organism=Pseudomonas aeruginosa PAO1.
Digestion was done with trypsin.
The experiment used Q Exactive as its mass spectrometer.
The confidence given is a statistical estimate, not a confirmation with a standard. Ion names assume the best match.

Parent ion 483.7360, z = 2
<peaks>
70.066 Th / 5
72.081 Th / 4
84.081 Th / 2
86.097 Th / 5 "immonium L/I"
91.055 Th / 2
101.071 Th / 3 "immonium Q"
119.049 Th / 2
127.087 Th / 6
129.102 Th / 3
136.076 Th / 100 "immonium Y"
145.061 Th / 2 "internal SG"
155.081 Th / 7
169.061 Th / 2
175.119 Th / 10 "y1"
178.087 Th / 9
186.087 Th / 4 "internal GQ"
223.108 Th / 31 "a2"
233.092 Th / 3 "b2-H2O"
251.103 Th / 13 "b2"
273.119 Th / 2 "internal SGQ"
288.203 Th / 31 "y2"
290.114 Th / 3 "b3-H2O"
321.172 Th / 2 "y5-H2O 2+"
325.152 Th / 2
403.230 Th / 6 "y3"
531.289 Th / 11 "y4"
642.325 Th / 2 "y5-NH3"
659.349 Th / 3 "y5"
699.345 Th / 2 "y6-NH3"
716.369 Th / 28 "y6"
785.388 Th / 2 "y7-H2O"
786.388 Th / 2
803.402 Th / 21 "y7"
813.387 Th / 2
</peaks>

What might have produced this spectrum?
YSGQQDLR
Estimated probability: 0.99

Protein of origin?
PvdL (pvdL, Q9I157), residues 1990 to 1997.

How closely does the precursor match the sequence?
The calculated m/z is 483.7356, so the error is +0.8 ppm.

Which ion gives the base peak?
For m/z 136.076, the assignment is immonium Y: the immonium ion of tyrosine.